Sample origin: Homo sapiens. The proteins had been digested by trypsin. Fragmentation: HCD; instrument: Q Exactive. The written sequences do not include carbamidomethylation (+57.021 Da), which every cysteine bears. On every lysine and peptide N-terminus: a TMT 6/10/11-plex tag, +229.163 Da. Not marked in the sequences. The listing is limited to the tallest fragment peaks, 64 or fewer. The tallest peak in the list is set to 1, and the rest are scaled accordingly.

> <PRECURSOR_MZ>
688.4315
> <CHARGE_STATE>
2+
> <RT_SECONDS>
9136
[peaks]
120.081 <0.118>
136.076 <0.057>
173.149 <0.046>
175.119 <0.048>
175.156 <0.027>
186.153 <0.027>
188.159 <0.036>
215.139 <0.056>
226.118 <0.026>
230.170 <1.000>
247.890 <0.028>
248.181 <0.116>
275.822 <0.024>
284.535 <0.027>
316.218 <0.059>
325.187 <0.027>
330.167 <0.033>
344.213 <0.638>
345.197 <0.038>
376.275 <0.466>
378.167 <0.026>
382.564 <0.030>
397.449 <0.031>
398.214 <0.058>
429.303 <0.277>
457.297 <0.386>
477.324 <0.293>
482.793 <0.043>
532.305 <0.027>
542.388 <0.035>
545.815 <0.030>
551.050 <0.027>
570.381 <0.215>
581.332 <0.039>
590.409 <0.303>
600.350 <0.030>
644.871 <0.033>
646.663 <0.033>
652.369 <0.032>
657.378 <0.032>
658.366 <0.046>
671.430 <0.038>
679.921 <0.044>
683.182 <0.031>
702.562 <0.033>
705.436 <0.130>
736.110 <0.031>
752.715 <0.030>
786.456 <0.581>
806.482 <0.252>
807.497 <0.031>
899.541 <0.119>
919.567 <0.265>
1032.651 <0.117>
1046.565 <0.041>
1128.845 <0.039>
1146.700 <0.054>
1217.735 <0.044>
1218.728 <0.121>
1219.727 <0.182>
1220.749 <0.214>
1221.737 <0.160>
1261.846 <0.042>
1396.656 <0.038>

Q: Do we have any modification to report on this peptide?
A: None.

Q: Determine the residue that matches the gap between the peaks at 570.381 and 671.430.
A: A residue mass of 101.048, that of threonine (T), matches the observed gap of 101.049.

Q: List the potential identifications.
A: NILTDITK
Confidence in the match: 99%

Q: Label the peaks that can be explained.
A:
376.28,y_1
477.32,y_2
590.41,y_3
705.44,y_4
806.48,y_5
919.57,y_6
1032.65,y_7
344.21,b_1
457.30,b_2
570.38,b_3
671.43,b_4
786.46,b_5
899.54,b_6
316.22,a_1
429.30,a_2
542.39,a_3
679.92,p-NH3++
215.14,int. LT
330.17,int. LTD
230.17,whole tag

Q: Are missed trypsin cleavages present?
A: Count: 0.

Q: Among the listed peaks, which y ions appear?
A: y1, y2, y3, y4, y5, y6 and y7.